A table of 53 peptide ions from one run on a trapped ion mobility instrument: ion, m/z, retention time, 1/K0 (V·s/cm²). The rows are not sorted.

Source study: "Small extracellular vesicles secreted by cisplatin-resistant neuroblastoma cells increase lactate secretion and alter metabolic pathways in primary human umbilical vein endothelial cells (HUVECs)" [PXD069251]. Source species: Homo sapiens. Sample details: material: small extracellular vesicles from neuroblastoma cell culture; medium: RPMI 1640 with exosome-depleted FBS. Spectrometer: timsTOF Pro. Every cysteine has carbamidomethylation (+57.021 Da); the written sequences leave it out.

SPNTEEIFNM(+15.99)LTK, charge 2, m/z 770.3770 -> 1/K0 1.010, RT 38.0 min
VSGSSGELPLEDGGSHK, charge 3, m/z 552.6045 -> 1/K0 0.819, RT 16.7 min
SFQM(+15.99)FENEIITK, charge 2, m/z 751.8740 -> 1/K0 1.004, RT 36.0 min
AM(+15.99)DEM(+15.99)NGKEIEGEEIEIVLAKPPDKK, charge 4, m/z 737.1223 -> 1/K0 0.930, RT 29.3 min
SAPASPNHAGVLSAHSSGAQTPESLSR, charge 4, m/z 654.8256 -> 1/K0 0.908, RT 17.8 min
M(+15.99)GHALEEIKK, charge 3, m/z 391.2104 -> 1/K0 0.703, RT 9.3 min
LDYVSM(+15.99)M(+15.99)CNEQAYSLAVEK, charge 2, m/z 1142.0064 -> 1/K0 1.200, RT 31.7 min
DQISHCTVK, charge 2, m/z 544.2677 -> 1/K0 0.867, RT 9.3 min
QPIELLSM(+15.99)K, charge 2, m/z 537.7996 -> 1/K0 0.876, RT 26.8 min
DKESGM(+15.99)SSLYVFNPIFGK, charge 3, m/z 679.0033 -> 1/K0 0.856, RT 44.0 min
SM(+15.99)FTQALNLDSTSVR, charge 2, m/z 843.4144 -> 1/K0 1.054, RT 33.8 min
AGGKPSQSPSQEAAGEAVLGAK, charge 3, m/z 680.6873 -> 1/K0 0.952, RT 17.6 min
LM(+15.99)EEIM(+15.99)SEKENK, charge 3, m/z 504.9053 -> 1/K0 0.807, RT 10.2 min
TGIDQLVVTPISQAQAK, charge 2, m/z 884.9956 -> 1/K0 1.091, RT 38.4 min
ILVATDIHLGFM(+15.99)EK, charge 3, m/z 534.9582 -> 1/K0 0.806, RT 37.3 min
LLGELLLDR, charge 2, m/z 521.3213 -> 1/K0 0.871, RT 41.4 min
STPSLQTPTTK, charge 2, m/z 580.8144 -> 1/K0 0.866, RT 15.7 min
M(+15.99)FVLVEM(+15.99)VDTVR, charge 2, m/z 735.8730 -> 1/K0 0.989, RT 36.6 min
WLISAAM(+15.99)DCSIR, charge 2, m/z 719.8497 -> 1/K0 0.982, RT 34.4 min
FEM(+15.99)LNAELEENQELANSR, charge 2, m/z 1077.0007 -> 1/K0 1.169, RT 32.4 min
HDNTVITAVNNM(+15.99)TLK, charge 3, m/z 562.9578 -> 1/K0 0.863, RT 22.0 min
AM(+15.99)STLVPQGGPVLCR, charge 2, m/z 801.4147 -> 1/K0 1.024, RT 29.2 min
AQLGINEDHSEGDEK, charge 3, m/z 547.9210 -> 1/K0 0.805, RT 12.5 min
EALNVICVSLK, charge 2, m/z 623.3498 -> 1/K0 0.924, RT 37.2 min
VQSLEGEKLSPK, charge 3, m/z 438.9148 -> 1/K0 0.818, RT 14.8 min
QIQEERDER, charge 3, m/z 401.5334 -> 1/K0 0.732, RT 8.8 min
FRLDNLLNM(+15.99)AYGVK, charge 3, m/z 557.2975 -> 1/K0 0.796, RT 41.6 min
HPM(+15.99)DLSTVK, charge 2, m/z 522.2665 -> 1/K0 0.842, RT 9.9 min
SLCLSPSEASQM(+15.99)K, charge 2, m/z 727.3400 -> 1/K0 0.984, RT 20.0 min
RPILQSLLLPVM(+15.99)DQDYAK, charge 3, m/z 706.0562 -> 1/K0 0.958, RT 44.0 min
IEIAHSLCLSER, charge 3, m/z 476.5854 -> 1/K0 0.770, RT 26.8 min
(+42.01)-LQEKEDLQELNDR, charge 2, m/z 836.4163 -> 1/K0 1.052, RT 24.1 min
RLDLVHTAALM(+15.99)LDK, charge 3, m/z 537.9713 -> 1/K0 0.833, RT 30.4 min
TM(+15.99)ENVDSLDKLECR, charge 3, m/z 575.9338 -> 1/K0 0.845, RT 22.1 min
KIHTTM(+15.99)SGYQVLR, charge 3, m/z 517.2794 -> 1/K0 0.784, RT 12.4 min
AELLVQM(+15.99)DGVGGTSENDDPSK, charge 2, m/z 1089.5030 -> 1/K0 1.183, RT 26.4 min
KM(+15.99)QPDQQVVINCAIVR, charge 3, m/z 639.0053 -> 1/K0 0.821, RT 24.3 min
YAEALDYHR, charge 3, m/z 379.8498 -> 1/K0 0.730, RT 14.8 min
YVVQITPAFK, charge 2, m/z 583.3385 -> 1/K0 0.883, RT 33.9 min
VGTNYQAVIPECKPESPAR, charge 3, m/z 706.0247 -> 1/K0 0.856, RT 23.7 min
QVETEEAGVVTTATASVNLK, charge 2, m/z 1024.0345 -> 1/K0 1.156, RT 33.6 min
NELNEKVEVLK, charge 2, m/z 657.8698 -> 1/K0 1.004, RT 20.1 min
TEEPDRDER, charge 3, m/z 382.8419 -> 1/K0 0.715, RT 8.6 min
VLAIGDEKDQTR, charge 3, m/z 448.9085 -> 1/K0 0.773, RT 14.2 min
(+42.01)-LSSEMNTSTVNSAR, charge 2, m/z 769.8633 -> 1/K0 0.994, RT 14.0 min
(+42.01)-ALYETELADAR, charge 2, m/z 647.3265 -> 1/K0 0.944, RT 31.8 min
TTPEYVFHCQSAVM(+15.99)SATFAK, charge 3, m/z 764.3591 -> 1/K0 0.916, RT 29.4 min
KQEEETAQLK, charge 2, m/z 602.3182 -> 1/K0 0.903, RT 11.6 min
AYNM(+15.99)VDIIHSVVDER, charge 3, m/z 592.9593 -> 1/K0 0.869, RT 33.6 min
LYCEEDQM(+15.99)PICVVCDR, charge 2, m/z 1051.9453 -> 1/K0 1.147, RT 29.4 min
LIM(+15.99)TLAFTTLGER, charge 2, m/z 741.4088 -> 1/K0 1.005, RT 41.9 min
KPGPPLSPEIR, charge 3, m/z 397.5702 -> 1/K0 0.727, RT 18.0 min
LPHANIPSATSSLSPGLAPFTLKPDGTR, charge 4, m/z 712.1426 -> 1/K0 0.956, RT 39.5 min